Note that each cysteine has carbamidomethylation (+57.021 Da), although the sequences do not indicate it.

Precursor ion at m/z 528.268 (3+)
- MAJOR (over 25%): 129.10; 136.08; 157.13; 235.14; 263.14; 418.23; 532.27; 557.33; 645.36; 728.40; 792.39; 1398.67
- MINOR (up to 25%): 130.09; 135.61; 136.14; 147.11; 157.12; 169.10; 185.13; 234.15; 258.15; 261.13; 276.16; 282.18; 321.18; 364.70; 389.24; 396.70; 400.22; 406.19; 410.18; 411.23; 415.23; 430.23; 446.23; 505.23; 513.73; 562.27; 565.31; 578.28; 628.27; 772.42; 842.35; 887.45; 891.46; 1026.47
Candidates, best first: {"AIKDHMDTNPALEK": "99%"}
PTMs: none; Monoisotopic mass: 1581.7821 Da; Matched intensity: 37%; Bonds covered: 10 of 13; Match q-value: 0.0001; Neutral mass: 1581.782 Da; Order not fixed by the main ion series: A1-I2, K3-D4, T8-N9
Annotation: {"y1 +K": 147.11, "y2 +E": 276.16, "y3 +L": 389.24, "y5 +PA": 557.33, "y7 +TN": 772.42, "y8 +D": 887.45, "y10++ +HM": 578.28, "y12 +KD": 1398.67, "b2 +AI": 185.13, "b5 +KDH": 565.31, "b7++ +MD": 406.19, "b9 +TN": 1026.47, "b9++": 513.73, "b10++ +P": 562.27, "y1-H2O": 129.10, "y1-NH3": 130.09, "y2-H2O": 258.15, "b4-NH3": 411.23, "b9-NH3++": 505.23, "a2": 157.13, "PAL internal": 282.18}

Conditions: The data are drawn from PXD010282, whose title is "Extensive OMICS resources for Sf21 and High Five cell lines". Species listed for the study: Spodoptera frugiperda and Trichoplusia ni. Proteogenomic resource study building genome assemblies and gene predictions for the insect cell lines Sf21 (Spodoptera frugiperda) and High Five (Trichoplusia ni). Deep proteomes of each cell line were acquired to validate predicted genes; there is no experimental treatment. The sample: strain: High Five; material: cells; extract: tryptic peptides, high pH reversed-phase prefractionated; method: MaxQuant Andromeda peak list, HCD FTMS. enzyme=trypsin. The software merged each recognised isotope cluster into one peak at charge 1.